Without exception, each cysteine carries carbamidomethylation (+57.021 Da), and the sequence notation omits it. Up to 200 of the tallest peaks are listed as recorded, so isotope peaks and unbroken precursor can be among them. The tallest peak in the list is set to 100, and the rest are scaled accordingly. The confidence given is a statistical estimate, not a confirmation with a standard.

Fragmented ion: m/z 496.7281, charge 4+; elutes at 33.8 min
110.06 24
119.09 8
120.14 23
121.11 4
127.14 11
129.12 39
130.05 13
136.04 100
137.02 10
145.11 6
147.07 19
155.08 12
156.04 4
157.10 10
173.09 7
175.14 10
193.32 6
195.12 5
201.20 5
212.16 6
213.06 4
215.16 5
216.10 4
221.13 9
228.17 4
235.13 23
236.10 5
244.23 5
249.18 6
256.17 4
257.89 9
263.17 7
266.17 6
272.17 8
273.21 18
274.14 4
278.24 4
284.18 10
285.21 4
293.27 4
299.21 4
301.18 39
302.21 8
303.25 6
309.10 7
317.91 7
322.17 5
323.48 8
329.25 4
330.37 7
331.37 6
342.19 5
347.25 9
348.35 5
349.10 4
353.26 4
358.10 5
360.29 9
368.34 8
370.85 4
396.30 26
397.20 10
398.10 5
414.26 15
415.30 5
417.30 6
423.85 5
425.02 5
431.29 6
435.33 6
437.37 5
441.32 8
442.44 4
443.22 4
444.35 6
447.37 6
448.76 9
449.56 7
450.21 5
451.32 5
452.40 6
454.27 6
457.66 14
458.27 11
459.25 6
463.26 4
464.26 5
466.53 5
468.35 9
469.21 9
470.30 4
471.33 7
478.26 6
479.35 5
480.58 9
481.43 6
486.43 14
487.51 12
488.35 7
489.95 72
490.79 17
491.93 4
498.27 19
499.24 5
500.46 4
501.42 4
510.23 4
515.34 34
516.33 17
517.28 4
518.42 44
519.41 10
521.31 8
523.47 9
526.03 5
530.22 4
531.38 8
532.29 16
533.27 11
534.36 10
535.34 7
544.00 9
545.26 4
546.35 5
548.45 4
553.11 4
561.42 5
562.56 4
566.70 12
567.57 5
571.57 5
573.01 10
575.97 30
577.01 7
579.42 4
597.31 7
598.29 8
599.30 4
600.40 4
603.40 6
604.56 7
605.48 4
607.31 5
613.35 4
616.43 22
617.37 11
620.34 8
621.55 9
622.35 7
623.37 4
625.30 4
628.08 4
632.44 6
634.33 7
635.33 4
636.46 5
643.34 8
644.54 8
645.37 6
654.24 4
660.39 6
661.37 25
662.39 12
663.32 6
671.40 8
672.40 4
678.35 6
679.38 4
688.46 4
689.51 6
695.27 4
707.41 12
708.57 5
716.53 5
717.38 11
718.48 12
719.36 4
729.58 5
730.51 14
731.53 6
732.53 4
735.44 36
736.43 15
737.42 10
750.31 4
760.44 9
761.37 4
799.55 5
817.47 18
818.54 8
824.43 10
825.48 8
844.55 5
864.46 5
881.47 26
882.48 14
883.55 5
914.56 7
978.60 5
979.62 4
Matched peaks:
| m/z | ion |
|---|---|
| 129.12 | y1-H2O |
| 136.04 | immonium Y |
| 147.07 | y1 |
| 273.21 | a2 |
| 284.18 | y2 |
| 301.18 | b2 |
| 396.30 | b3-H2O |
| 397.20 | b3-H2O 13C |
| 414.26 | b3 |
| 415.30 | b3 13C |
| 431.29 | y3 |
| 489.95 | y8^2 |
| 515.34 | b4 |
| 518.42 | y9^2 |
| 532.29 | y4 |
| 575.97 | y10^2 |
| 643.34 | y5-H2O |
| 661.37 | y5 |
| 678.35 | b5 |
| 707.41 | a6 |
| 717.38 | b6-H2O |
| 735.44 | b6 or y13^2 |
| 824.43 | y6 |
| 881.47 | y7 |
| 882.48 | y7 13C |
Candidates:
* HYLTYGVDGPGYETM[+15.9949]HK (99%)
Molecular formula: C89H126N22O28S
Explained intensity: 34%
Backbone bonds with an ion: 14 of 16
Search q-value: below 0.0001
Species: Toxoplasma gondii
Residues whose order the peaks leave open: H1-Y2, G6-V7

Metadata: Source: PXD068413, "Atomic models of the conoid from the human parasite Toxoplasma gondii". Species of origin: Toxoplasma gondii. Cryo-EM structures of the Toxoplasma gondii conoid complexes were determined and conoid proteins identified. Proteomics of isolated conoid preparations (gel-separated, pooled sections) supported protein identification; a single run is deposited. The peptides result from digestion with trypsin. Tandem mass spectra were obtained on Orbitrap Eclipse. Low-resolution MS/MS; allow 0.5 m/z on fragment masses.